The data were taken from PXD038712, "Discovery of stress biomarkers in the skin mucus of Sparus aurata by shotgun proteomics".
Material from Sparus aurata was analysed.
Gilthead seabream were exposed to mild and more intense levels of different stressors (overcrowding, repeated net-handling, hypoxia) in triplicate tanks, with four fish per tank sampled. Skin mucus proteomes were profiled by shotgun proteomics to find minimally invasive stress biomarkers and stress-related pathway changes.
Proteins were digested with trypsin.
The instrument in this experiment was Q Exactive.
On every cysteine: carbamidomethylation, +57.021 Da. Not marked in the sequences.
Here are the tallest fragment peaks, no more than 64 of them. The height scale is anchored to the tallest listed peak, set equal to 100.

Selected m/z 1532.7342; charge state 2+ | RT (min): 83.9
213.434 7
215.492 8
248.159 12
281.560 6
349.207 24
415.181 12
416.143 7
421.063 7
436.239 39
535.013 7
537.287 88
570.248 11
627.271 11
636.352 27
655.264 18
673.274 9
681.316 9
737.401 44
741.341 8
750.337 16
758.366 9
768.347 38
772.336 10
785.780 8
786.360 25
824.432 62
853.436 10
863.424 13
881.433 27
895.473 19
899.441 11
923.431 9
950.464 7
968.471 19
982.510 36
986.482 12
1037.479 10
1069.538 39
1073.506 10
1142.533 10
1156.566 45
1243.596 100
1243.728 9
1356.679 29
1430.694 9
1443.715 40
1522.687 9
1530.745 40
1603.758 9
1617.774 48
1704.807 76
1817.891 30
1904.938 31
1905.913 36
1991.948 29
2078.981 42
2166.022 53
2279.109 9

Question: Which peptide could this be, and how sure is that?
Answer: LLDGEGGGSISSSSLSSSSLSSSSASTVTSTTK
Match probability: 99%
Competing matches: none in contention

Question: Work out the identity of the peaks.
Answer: 248.159 (y(2)), 349.207 (y(3)), 415.181 (internal LDGE), 436.239 (y(4)), 537.287 (y(5)), 636.352 (y(6)), 681.316 (b(8)-H2O), 737.401 (y(7)), 758.366 (a(9)), 768.347 (b(9)-H2O), 786.360 (b(9)), 824.432 (y(8)), 881.433 (b(10)-H2O), 895.473 (y(9)), 899.441 (b(10)), 968.471 (b(11)-H2O), 982.510 (y(10)), 986.482 (b(11)), 1069.538 (y(11)), 1073.506 (b(12)), 1142.533 (b(13)-H2O), 1156.566 (y(12)), 1243.596 (y(13)), 1356.679 (y(14)), 1443.715 (y(15)), 1530.745 (y(16)), 1617.774 (y(17)), 1704.807 (y(18)), 1817.891 (y(19)), 1904.938 (y(20)), 1991.948 (y(21)), 2078.981 (y(22)), 2166.022 (y(23)), 2279.109 (y(24))

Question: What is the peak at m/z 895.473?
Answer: That's y(9) at m/z 895.473, in other words the last 9 residues (ASTVTSTTK), charge 1+.